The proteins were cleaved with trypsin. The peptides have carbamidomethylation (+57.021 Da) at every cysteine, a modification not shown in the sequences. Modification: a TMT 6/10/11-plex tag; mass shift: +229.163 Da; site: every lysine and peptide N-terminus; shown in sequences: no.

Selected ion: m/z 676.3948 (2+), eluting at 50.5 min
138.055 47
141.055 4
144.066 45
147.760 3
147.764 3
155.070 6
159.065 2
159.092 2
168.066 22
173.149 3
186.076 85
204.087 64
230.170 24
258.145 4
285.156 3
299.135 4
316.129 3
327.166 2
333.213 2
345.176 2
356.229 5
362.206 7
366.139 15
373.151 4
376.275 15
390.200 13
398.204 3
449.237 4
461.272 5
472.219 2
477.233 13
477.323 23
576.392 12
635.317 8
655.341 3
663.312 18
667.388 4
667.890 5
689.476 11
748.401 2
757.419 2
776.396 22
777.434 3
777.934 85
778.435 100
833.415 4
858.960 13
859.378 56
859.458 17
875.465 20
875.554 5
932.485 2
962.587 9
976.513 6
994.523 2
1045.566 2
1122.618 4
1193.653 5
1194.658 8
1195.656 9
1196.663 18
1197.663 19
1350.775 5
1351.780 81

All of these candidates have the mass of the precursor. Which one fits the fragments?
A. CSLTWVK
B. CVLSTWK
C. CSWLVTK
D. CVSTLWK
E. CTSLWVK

CSWLVTK, candidate C. b and y ion matches: 6 for A, 4 for B, 12 for C, 4 for D and 4 for E.

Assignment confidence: secure
Annotation:
ion	m/z
imm(W)	159.09
intact tag	230.17
a1+	362.21
y1+	376.28
b1+	390.20
a2+	449.24
b2+	477.23
y2+	477.32
y3+	576.39
a3+	635.32
b3+	663.31
parent-H2O++	667.39
parent-H2O++ M+1	667.89
y4+	689.48
a4+	748.40
b4+	776.40
b5+	875.47
y5+	875.55
y6+	962.59
b6+	976.51
parent+	1351.78